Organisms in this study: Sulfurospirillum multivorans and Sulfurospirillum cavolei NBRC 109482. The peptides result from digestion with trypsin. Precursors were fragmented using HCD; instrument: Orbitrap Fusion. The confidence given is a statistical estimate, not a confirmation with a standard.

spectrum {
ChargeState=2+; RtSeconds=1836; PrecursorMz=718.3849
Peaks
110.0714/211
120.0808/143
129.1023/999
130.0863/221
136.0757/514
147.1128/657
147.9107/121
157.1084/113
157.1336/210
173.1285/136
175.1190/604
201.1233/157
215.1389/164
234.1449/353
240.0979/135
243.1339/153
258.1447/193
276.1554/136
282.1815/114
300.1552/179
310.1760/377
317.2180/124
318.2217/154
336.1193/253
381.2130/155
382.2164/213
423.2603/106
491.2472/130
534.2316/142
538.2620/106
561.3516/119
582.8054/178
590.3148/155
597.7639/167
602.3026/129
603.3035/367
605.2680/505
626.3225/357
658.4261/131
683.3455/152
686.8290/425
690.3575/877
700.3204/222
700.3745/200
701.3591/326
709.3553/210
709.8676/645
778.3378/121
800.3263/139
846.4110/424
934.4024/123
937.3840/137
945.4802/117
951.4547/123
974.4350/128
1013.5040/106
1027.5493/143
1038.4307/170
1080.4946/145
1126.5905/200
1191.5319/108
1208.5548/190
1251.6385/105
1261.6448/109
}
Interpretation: AISHEKEAFLYK 0.99
Molecular formula: C67H102N16O19; Backbone bonds with an ion: 7 of 11; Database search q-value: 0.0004; From protein: Uncharacterized protein (SMUL_3239, A0AA86AP31); Order not fixed by the main ion series: A1-I2, K6-F9
Assignments:
110.07: immonium H
120.08: immonium F
129.10: y1-18
130.09: y1-17
136.08: immonium Y
147.11: y1
157.13: a2
310.18: y2
423.26: y3
538.26: b5
582.81: y9^2
626.32: y10^2
709.87: parent-17^2
1013.50: b9
1027.55: y8
1126.59: b10
1251.64: y10